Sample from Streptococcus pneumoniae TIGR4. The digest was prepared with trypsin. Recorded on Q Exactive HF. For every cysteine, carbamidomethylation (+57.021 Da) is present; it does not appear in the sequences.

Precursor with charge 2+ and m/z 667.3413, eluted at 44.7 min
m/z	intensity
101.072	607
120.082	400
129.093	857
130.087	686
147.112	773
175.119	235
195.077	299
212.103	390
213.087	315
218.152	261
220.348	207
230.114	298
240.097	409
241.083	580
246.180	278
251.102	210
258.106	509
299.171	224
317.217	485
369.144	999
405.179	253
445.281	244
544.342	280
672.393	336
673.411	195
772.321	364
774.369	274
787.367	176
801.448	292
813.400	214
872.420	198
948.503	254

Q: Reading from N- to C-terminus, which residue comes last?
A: The residue is lysine (K).

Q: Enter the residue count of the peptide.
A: A total of 11 residues.

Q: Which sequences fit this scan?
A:
  QEQFEQVQAVK | 99%

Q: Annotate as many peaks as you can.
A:
369.14 b3-NH3
147.11 y1
130.09 y1-NH3
101.07 a1
241.08 b2-NH3
258.11 b2
317.22 y3
240.10 b2-H2O
120.08 immonium F
772.32 b6-H2O
672.39 y6
230.11 a2
801.45 y7
544.34 y5
246.18 y2
948.50 y8
445.28 y4
299.17 int. VQA

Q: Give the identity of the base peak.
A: m/z 369.144 is assigned as b3-NH3, that is, the first 3 residues (QEQ), charge 1+ after loss of ammonia.

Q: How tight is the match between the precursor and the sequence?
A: Theoretical m/z 667.3410; mass error +0.5 ppm.